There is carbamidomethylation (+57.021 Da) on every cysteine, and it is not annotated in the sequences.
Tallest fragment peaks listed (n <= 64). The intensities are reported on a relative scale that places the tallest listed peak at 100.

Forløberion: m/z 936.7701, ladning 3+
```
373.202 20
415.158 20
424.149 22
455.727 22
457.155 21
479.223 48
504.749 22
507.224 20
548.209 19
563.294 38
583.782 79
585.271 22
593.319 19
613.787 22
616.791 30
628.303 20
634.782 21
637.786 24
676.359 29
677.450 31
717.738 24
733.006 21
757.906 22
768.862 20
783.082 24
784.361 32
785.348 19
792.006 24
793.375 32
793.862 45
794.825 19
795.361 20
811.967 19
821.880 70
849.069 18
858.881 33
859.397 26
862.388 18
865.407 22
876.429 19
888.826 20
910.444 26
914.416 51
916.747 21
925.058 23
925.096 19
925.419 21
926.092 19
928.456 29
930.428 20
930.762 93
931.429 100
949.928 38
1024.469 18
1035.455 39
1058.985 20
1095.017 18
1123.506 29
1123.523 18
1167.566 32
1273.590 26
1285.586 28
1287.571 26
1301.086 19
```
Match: none found
Neutral mass: 2807.288 Da

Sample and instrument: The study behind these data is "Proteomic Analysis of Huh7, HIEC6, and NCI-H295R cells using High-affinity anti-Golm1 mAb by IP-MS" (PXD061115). Sample origin: Homo sapiens. Conditions of this sample: strain: NCI-H295R; treatment: control IgG pull-down; extract: immunoprecipitation. Protein cleavage by trypsin. For these measurements the instrument was Bruker Daltonics timsTOF series.